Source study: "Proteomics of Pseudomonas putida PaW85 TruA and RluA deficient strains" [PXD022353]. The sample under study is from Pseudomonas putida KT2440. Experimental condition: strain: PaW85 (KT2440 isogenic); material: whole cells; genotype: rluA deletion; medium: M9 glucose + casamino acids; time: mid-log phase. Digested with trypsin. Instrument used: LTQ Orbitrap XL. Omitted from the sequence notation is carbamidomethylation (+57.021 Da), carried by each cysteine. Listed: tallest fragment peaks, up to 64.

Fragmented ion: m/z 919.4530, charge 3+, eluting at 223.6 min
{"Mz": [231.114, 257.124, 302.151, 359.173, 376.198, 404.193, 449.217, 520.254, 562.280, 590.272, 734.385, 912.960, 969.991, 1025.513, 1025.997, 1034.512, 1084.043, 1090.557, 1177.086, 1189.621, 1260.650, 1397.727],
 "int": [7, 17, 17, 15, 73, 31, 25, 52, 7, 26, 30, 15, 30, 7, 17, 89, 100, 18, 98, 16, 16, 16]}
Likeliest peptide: GAAGFWVENGEIQHAVQEVTIAGNMK
Match confidence: near certain, 99%
Elemental formula: C121H186N34O38S
Calculated mass: 2755.3388 Da
Mass error: -0.6 ppm
Backbone bonds with an ion: 13 of 25
Protein match: Regulatory protease (pmbA, Q88PA8)
Position in protein: 393-418
Organism: Pseudomonas putida
Order not shown by the fragments: G1-G4, G10-Q13, Q17-V19, T20-I21, G23-K26
Fragment matches:
449.217: y4+
520.254: y5+ +A
734.385: y7+ +TI
1090.557: y10+ +QEV
1189.621: y11+ +V
1260.650: y12+ +A
1397.727: y13+ +H
912.960: y17++
969.991: y18++ +N
1034.512: y19++ +E
1084.043: y20++ +V
1177.086: y21++ +W
257.124: b4+
404.193: b5+ +F
590.272: b6+ +W
1025.513: y19-H2O++
1025.997: y19-NH3++
376.198: a5+
562.280: a6+